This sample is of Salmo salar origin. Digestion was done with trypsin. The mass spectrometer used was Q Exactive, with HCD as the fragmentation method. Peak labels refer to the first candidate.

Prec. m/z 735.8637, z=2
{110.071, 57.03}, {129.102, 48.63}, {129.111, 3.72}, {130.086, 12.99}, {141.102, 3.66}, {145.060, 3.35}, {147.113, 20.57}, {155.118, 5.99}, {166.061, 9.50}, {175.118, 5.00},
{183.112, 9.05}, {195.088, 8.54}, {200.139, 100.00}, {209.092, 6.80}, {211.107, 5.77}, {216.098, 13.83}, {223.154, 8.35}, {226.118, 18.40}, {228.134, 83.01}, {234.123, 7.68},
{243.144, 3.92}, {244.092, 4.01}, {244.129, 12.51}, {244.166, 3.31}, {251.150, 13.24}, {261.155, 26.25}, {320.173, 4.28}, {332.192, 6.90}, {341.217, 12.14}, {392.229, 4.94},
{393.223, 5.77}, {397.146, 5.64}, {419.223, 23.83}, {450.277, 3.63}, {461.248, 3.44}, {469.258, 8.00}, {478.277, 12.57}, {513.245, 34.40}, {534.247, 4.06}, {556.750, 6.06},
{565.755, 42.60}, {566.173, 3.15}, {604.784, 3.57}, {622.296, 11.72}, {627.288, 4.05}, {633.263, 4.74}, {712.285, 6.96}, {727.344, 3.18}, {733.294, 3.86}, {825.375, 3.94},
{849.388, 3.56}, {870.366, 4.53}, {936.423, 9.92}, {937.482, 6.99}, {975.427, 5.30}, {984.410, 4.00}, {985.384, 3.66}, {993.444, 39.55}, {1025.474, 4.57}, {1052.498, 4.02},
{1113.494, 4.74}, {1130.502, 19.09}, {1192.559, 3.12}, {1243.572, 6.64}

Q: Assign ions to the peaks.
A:
* 147.113 = y1
* 261.155 = y2
* 332.192 = y3
* 419.223 = y4
* 534.247 = y5
* 849.388 = y8
* 936.423 = y9
* 993.444 = y10
* 1130.502 = y11
* 565.755 = y11^2
* 622.296 = y12^2
* 228.134 = b2
* 341.217 = b3
* 478.277 = b4
* 1052.498 = b10
* 129.102 = y1-H2O
* 130.086 = y1-NH3
* 243.144 = y2-H2O
* 244.129 = y2-NH3
* 975.427 = y10-H2O
* 556.750 = y11-H2O^2
* 211.107 = b2-NH3
* 461.248 = b4-NH3
* 1192.559 = b12-H2O
* 200.139 = a2
* 727.344 = precursor-NH3^2
* 145.060 = internal-GS
* 195.088 = internal-HG
* 223.154 = internal-IH-CO
* 251.150 = internal-IH
* 397.146 = internal-HGSD
* 110.071 = H immonium

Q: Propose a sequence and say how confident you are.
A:
#1 NIIHGSDSLDSANK (99%)